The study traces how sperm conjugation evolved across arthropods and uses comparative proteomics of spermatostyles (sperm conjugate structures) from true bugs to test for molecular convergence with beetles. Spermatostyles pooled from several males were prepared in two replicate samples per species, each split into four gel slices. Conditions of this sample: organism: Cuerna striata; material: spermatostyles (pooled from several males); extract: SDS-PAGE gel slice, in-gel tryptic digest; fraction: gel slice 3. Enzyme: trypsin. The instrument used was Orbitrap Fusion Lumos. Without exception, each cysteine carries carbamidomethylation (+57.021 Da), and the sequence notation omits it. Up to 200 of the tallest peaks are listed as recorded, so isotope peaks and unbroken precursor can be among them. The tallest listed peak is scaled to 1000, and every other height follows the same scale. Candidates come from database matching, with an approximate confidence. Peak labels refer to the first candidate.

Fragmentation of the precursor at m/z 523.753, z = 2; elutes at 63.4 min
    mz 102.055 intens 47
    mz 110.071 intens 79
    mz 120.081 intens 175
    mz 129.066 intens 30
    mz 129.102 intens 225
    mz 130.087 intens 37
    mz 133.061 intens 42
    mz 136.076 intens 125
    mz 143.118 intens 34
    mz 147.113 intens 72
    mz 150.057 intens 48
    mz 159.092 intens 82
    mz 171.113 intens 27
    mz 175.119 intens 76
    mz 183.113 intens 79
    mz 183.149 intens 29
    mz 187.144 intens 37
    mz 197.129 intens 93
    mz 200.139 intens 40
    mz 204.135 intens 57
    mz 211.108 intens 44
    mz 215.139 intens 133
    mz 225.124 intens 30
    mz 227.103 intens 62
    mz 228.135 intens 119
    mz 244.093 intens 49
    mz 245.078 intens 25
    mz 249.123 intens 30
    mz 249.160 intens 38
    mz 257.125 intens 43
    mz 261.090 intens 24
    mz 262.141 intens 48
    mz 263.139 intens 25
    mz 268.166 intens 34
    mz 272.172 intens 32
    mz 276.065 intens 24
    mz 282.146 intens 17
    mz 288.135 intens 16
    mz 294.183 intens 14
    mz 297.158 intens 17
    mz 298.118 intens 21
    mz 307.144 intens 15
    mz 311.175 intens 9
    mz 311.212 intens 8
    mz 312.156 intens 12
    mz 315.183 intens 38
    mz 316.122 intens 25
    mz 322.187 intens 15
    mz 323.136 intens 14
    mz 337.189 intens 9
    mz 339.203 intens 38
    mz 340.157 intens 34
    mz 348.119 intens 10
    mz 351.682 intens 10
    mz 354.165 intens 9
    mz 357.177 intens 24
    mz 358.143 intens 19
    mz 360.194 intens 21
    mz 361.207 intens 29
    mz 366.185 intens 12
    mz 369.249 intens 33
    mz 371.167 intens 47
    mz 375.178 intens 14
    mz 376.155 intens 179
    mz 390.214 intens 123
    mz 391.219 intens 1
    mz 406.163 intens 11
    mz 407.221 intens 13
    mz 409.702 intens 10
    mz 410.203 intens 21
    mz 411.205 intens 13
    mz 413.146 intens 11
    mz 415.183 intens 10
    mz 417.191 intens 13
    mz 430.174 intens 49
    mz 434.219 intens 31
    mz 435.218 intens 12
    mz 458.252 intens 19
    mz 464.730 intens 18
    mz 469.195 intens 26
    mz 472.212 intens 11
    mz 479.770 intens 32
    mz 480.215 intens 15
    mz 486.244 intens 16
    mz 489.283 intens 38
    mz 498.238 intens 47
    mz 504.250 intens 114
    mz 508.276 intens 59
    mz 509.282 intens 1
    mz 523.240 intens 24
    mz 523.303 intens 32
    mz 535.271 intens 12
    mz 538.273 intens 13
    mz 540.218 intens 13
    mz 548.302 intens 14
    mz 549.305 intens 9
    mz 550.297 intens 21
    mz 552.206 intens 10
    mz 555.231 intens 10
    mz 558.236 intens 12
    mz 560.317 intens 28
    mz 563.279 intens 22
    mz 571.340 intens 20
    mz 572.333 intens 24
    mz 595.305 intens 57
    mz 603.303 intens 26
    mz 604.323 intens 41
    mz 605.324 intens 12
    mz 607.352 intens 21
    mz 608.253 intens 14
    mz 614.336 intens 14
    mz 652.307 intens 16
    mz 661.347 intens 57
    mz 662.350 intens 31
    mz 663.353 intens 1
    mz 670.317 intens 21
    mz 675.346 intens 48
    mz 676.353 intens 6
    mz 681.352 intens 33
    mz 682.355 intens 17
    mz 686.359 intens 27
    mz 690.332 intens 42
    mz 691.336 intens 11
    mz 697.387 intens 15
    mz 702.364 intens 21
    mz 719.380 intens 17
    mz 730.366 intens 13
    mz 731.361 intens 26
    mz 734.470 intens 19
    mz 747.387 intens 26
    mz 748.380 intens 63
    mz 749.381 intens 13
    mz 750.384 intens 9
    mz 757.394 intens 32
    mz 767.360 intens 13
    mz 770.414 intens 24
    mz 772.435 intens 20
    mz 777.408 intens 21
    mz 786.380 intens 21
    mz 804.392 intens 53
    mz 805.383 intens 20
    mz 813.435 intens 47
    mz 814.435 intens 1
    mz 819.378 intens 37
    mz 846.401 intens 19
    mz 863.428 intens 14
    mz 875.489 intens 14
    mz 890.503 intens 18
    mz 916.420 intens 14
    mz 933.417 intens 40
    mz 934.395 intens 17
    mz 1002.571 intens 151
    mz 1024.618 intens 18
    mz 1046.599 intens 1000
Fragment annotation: y1 +M 150.057 | y3 +PE 376.155 | y4 +K 504.250 | y5 +W 690.332 | y6 +E 819.378 | y7 +N 933.417 | b2 +LN 228.135 | b3 +E 357.177 | y2-18 261.090 | y3-18 358.143 | y4-18 486.244 | b2-17 211.108 | b3-17 340.157 | a2 200.139 | E immonium 102.055 | W immonium 159.092 | y5 iso1 691.336
Proposed peptide: LNEWKPEM
Est. probability: 0.99
Chemical formula: C47H71N11O14S
Matched intensity: 15%
Bonds covered: 6 of 7
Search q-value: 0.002
Peptide ends: one end was not made by the enzyme
Residues the ladder does not order: P6-E7